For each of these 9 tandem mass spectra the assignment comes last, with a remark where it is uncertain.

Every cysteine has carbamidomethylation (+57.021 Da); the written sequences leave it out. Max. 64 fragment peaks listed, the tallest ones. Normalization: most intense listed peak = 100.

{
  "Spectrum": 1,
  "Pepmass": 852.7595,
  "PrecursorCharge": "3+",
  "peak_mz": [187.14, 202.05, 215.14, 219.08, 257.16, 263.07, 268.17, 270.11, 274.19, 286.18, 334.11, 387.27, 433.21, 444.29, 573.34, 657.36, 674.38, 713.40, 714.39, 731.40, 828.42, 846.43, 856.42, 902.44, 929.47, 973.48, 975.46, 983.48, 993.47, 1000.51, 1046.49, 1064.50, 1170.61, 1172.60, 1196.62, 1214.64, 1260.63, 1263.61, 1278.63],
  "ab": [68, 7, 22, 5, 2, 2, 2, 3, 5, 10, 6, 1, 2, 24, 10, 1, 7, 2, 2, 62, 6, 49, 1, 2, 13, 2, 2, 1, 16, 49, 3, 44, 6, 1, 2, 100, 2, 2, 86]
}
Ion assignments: no assignments
Possible identities: unassigned
Precursor neutral mass: 2555.257 Da

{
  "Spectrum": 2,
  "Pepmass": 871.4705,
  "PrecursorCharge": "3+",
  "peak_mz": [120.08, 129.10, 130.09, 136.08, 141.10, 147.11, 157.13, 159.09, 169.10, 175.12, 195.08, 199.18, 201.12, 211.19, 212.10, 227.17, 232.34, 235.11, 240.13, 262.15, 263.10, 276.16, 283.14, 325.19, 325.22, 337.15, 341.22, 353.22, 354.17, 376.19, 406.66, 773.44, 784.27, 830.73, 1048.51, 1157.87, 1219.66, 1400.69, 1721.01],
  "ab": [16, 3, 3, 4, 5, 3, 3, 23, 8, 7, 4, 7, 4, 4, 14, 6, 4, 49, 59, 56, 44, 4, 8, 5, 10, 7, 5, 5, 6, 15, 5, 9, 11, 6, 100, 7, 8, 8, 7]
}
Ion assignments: no assignments
Possible identities: unidentified
Precursor neutral mass: 2611.390 Da

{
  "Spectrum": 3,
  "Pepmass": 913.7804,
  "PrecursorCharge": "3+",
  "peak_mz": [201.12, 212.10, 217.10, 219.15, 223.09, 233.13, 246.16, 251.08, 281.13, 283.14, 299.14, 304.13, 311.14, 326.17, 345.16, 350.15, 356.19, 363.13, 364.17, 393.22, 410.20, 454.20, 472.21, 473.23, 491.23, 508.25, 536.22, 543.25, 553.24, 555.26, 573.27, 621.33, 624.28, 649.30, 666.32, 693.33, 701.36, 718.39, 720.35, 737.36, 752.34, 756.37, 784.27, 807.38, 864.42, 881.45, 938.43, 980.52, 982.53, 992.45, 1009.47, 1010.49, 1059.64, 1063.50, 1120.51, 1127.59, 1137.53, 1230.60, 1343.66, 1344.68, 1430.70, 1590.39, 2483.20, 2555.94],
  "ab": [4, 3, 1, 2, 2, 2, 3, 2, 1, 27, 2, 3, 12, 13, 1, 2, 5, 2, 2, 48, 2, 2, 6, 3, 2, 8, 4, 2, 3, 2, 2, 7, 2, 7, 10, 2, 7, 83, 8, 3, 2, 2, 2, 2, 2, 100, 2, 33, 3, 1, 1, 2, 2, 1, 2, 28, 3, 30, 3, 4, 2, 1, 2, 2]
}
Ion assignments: no assignments
Possible identities: no confident match
Precursor neutral mass: 2738.319 Da

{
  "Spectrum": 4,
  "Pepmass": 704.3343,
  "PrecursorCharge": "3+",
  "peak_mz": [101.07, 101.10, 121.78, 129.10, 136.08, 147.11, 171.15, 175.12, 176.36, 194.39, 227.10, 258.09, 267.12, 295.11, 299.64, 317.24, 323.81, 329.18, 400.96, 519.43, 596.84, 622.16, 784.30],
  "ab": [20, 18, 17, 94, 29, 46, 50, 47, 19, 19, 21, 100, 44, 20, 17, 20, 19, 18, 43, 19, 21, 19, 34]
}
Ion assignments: no assignments
Possible identities: unassigned
Precursor neutral mass: 2109.981 Da

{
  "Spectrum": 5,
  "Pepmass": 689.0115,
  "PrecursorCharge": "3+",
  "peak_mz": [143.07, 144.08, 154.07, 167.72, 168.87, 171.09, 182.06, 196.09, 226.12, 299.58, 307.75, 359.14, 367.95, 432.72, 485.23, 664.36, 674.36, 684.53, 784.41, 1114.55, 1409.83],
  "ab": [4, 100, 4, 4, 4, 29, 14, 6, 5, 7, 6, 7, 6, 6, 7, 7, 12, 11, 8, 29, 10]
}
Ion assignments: no assignments
Possible identities: none found
Precursor neutral mass: 2064.013 Da

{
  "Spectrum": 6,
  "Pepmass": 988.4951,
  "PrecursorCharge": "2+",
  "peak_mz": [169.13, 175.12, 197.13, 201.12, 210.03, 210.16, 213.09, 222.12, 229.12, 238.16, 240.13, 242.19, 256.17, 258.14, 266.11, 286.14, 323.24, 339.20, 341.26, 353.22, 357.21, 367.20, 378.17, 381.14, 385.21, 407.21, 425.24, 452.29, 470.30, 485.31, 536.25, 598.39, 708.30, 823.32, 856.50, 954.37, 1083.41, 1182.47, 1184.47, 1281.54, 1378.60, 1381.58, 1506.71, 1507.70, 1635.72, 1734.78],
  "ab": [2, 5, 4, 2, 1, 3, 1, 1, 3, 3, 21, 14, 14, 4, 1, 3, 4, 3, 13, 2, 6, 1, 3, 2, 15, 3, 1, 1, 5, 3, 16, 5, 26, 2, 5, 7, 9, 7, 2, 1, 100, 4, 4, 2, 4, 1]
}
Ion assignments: 175.12 -> y1; 407.21 -> y3; 536.25 -> y4; 708.30 -> y6; 823.32 -> y7; 954.37 -> y8; 1083.41 -> y9; 1182.47 -> y10; 1281.54 -> y11; 1378.60 -> y12; 1635.72 -> y14; 242.19 -> b2; 341.26 -> b3; 470.30 -> b4; 598.39 -> b5; 323.24 -> b3-H2O; 452.29 -> b4-H2O; 169.13 -> internal PV-CO; 197.13 -> internal PV; 201.12 -> internal VE-CO; 229.12 -> internal VE; 240.13 -> internal EK-H2O; 258.14 -> internal EK; 339.20 -> internal KVE-H2O; 357.21 -> internal KVE; 425.24 -> internal PVVE; 485.31 -> internal KVEK
Possible identities:
1. IKVEKPVVEMDGDEMTR: 99%
Backbone bonds with an ion: 13 of 16
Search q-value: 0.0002
Organism: Mus musculus
Precursor neutral mass: 1974.976 Da

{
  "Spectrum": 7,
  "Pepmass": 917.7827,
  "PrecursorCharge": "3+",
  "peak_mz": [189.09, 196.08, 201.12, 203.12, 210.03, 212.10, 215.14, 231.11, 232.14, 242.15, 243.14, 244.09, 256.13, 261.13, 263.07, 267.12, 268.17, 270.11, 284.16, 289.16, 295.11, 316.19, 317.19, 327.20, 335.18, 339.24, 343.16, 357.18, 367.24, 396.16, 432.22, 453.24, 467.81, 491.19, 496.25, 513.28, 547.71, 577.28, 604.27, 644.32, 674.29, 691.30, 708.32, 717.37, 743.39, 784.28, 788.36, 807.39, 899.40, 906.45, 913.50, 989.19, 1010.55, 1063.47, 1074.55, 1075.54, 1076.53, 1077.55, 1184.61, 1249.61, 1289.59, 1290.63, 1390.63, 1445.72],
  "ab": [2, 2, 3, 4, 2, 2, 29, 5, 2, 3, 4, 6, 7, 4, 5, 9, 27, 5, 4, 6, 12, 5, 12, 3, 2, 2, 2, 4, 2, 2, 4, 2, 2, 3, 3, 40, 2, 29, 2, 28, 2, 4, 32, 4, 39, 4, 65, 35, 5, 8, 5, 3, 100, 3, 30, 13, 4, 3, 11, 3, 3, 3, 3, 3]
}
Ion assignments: 232.14 -> y2; 577.28 -> y5; 708.32 -> y6; 807.39 -> y7; 906.45 -> y8; 1074.55 -> y10; 215.14 -> b2; 316.19 -> b3; 717.37 -> b6; 1289.59 -> b11; 513.28 -> y5-CH4SO; 644.32 -> y6-CH4SO; 691.30 -> y6-NH3; 743.39 -> y7-CH4SO; 913.50 -> y9-CH4SO; 1010.55 -> y10-CH4SO; 1184.61 -> y12-CH4SO; 1445.72 -> y14-NH3; 256.13 -> internal SPA; 268.17 -> internal PAV; 343.16 -> internal SSPA; 367.24 -> internal PAVV
Possible identities:
1. TITSQWKEEDATLSSPAVVMPTM[Oxidation]GR: 90%
Backbone bonds with an ion: 10 of 24
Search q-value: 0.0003
Organism: Mus musculus
Precursor neutral mass: 2750.326 Da

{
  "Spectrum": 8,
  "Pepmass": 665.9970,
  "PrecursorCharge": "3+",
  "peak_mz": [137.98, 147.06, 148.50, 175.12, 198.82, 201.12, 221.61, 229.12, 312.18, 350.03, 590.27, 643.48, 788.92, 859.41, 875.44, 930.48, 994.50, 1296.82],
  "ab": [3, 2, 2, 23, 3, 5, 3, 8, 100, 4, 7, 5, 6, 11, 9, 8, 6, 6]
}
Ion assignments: 175.12 -> y1; 312.18 -> y2; 590.27 -> y4; 875.44 -> y7; 229.12 -> b2; 859.41 -> b7; 201.12 -> a2
Possible identities:
1. VEVRPMM[Oxidation]YVALTYDHR: 45%
2. VEVRPM[Oxidation]MYVALTYDHR: 45%
The site of the modification is ambiguous.
Organism: Mus musculus
Precursor neutral mass: 1994.969 Da

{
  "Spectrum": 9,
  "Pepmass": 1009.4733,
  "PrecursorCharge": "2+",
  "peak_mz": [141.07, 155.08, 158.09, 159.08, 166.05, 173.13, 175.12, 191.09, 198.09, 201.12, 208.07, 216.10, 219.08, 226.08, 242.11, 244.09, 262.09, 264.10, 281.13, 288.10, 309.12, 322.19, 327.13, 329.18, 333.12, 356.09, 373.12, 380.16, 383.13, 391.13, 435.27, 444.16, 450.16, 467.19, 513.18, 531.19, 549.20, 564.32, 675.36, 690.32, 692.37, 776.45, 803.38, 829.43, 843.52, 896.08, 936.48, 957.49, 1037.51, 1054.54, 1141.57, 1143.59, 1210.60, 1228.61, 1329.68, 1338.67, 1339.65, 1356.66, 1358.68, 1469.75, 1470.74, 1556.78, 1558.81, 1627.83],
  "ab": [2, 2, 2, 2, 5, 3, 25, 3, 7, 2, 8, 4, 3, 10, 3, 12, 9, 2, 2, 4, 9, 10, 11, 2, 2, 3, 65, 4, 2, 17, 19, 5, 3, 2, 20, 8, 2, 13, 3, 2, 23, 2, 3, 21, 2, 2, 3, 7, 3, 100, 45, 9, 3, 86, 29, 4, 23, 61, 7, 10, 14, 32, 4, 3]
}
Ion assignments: 175.12 -> y1; 322.19 -> y2; 435.27 -> y3; 564.32 -> y4; 692.37 -> y5; 829.43 -> y6; 957.49 -> y7; 1054.54 -> y8; 1141.57 -> y9; 1228.61 -> y10; 1356.66 -> y11; 1469.75 -> y12; 1556.78 -> y13; 1627.83 -> y14; 244.09 -> b2; 391.13 -> b3; 549.20 -> b5; 158.09 -> y1-NH3; 1037.51 -> y8-NH3; 1210.60 -> y10-H2O; 1338.67 -> y11-H2O; 1339.65 -> y11-NH3; 226.08 -> b2-H2O; 327.13 -> b3-CH4SO; 373.12 -> b3-H2O; 444.16 -> b4-H2O; 531.19 -> b5-H2O; 216.10 -> a2; 141.07 -> internal AS-H2O; 159.08 -> internal AS; 173.13 -> internal SL-CO; 191.09 -> internal M[Oxidation]A-CO; 201.12 -> internal SL; 219.08 -> internal M[Oxidation]A; 262.09 -> internal NM[Oxidation]; 329.18 -> internal SLQ; 333.12 -> internal NM[Oxidation]A; 1470.74 -> y12 isotope
Possible identities:
1. ENM[Oxidation]ASLQSSPQHQELFR: 99%
Backbone bonds with an ion: 15 of 16
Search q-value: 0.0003
Organism: Mus musculus
Precursor neutral mass: 2016.932 Da

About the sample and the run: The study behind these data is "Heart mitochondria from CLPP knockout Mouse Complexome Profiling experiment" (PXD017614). This one is from Mus musculus. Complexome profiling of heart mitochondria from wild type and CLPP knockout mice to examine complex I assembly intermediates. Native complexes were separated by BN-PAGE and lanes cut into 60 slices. Enzymatic digestion was performed using trypsin. The instrument used was Q Exactive. Where isotope peaks gave a fragment's charge, it was converted to its singly charged m/z.